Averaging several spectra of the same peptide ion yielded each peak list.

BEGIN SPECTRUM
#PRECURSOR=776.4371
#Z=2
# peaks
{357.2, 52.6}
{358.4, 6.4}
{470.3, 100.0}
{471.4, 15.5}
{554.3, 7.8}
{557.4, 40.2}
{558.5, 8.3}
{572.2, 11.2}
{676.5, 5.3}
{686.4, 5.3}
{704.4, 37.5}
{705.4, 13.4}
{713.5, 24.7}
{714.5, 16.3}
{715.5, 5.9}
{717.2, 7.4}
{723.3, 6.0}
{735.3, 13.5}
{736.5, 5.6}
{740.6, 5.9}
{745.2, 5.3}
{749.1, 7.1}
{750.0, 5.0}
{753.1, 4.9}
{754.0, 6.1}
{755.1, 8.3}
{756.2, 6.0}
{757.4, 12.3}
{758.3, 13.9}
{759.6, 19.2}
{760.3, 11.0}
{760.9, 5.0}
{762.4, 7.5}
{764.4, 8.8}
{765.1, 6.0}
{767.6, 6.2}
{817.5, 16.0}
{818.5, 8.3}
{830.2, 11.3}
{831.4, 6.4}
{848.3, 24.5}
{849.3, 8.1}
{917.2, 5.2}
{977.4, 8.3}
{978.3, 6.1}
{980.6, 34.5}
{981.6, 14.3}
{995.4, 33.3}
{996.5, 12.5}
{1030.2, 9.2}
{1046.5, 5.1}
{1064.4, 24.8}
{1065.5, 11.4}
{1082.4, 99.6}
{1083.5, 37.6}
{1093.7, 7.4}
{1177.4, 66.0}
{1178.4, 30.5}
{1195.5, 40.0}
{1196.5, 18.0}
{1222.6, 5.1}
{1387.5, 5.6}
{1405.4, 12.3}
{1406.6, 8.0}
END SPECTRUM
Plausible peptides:
1. SLEEIYLFSLPLK - 50%
2. SLEEIYLFSLPIK - 50%
Annotation for the first candidate:
357.2 y_3
358.4 y_3 isotope
470.3 y_4
471.4 y_4 isotope
554.3 b_5-H2O
557.4 y_5
558.5 y_5 isotope
572.2 b_5
676.5 y_11^2
686.4 y_6-H2O
704.4 y_6
705.4 y_6 isotope
717.2 b_6-H2O
735.3 b_6
767.6 precursor-H2O^2
817.5 y_7
818.5 y_7 isotope
848.3 b_7
849.3 b_7 isotope
977.4 b_8-H2O
978.3 b_8-H2O isotope
980.6 y_8
981.6 y_8 isotope
995.4 b_8
996.5 b_8 isotope
1064.4 b_9-H2O
1065.5 b_9-H2O isotope
1082.4 b_9
1083.5 b_9 isotope
1093.7 y_9
1195.5 b_10
1196.5 b_10 isotope
1222.6 y_10

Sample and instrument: Source organism: Rattus norvegicus. Acquired with CID fragmentation. Expect fragment mass errors of up to 0.5 m/z.